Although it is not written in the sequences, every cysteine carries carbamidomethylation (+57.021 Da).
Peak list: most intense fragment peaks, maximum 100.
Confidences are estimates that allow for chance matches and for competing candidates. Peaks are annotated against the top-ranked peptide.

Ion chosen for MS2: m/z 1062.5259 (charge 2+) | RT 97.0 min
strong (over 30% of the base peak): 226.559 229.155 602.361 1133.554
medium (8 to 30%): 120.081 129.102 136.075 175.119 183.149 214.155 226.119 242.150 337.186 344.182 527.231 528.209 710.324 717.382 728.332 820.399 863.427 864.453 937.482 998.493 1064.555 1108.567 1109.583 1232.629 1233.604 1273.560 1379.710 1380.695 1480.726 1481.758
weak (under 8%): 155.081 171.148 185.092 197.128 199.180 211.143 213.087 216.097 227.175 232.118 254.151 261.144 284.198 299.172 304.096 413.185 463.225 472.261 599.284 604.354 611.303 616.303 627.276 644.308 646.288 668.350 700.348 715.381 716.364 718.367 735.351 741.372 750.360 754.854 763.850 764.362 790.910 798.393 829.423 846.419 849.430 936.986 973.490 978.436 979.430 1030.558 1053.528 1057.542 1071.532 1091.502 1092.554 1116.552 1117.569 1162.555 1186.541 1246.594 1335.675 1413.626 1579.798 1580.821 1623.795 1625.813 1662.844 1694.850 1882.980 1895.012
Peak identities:
y1 +R: 175.119
y5: 602.361
y6 +N[Deamidated]: 717.382
y7 +F: 864.453
y10 +PGD: 1133.554
y11 +V: 1232.629
y12 +F: 1379.710
y13 +T: 1480.726
y14 +V: 1579.798
y15 +D: 1694.850
y18^2+ +LGM: 998.493
b2 +QL: 242.150
b3 +G: 299.172
b6 +MDV: 644.308
y10-NH3: 1116.552
b4-NH3: 413.185
b5-H2O: 527.231
b5-NH3: 528.209
b6-NH3: 627.276
b7-NH3: 728.332
b9-H2O: 973.490
b10-NH3: 1071.532
a2: 214.155
parent-H2O^2+: 1053.528
internal VPG: 254.151
internal GMD: 304.096
F immonium: 120.081
Sequence: QLGMDVTFVPGDFN[Deamidated]TLVNR (0.98)
Mods: deamidation on N14; Chemical formula: C94H146N24O30S; Calculated mass: 2123.0357 Da; Mass error: +0.7 ppm; Backbone bonds with an ion: 13 of 18; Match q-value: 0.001; Protein's organism: Fervidobacterium pennivorans; Order not shown by the fragments: P10-D12, T15-N18

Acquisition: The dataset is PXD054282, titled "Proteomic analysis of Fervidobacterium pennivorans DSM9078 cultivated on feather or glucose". Organism: Fervidobacterium pennivorans DSM 9078. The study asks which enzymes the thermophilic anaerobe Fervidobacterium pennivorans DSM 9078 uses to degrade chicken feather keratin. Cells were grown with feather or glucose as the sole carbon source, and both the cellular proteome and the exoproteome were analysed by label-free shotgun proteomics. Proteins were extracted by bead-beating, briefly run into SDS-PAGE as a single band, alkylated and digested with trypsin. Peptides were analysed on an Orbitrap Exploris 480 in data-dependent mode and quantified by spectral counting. Recorded for this sample: strain: DSM 9078; genome: CP003260. The protease here was trypsin. Mass spectrometer used: Orbitrap Exploris 480.